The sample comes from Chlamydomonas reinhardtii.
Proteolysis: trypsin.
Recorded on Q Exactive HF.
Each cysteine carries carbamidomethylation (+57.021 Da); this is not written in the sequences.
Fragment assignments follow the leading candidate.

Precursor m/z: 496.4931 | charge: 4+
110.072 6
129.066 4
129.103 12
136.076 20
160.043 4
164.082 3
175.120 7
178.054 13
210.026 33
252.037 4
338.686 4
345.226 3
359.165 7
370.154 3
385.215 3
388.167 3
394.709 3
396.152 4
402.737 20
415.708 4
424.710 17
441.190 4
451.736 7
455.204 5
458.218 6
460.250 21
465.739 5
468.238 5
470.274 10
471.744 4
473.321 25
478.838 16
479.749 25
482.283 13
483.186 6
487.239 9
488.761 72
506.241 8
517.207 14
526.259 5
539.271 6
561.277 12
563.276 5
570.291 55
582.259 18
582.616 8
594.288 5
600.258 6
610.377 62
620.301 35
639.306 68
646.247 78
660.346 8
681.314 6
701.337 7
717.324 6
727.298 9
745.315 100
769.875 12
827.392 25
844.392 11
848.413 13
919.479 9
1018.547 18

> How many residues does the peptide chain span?
Number of residues: 17.

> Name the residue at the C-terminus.
K, lysine.

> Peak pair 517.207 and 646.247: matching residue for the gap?
Between the peaks lies a gap of 129.040, matching glutamate (E), for which the residue mass is 129.043.

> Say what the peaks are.
b(6)+ 745.315; b(5)+ 646.247; y(9)++ 488.761; y(5)+ 610.377; y(10)++ 570.291; y(4)+ 473.321; y(9)-H2O++ 479.749; y(8)++ 460.250; y(7)++ 402.737; immonium Y 136.076; b(4)+ 517.207; y(1)-H2O+ 129.103; y(10)-H2O++ 561.277; b(7)+ 844.392; y(8)+ 919.479; b(6)-H2O+ 727.298; y(12)-H2O++ 660.346; y(8)-NH3++ 451.736; a(6)+ 717.324; int SHEE 483.186; immonium H 110.072; int HEE 396.152; b(3)+ 388.167; b(3)-H2O+ 370.154

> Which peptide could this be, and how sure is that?
1. YSHEEVVYGDGHHGLRK (0.99)

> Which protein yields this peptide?
Uncharacterized protein (CHLRE_07g349350v5, A8IU42), residues 32 to 48.

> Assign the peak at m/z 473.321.
The identity of the m/z 473.321 peak is y(4)+: the last 4 residues (GLRK), charge 1+.

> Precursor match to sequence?
The calculated m/z is 496.4921, so the error is +1.9 ppm.